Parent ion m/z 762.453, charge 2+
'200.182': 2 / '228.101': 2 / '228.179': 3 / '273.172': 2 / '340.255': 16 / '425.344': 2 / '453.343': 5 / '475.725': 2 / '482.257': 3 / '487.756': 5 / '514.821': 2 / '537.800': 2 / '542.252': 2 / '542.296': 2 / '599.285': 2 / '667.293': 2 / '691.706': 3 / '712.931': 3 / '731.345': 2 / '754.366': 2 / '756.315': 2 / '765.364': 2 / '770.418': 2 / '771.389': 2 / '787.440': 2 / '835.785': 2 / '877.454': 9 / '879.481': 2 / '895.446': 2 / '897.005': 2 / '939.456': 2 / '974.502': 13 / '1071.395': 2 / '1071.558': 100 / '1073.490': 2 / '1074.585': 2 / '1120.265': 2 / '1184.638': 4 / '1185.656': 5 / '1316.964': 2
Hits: {"LLLLPPLSAC[Carbamidomethyl]SALR": "90%"}
Theoretical neutral mass: 1522.8905 Da; Matched intensity: 70%; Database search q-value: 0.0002; Source protein: Phosphoribosyl pyrophosphate synthetase-associated protein 1 (Prpsap1, B1AT82); Organism: Mus musculus
Peak annotations: 877.454 (y8); 974.502 (y9); 487.756 (y9^2+); 1071.558 (y10); 1184.638 (y11); 340.255 (b3); 453.343 (b4); 425.344 (a4)

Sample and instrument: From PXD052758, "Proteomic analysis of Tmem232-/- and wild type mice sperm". The sample is from Mus musculus. Recorded for this sample: material: sperm from caudal epididymis; time: 8 weeks old; multiplexed genotypes: Tmem232 knockout and wild type. Digestion: trypsin. Acquisition instrument: timsTOF Pro. Fragments with a clear isotope pattern were recalculated as singly charged ions.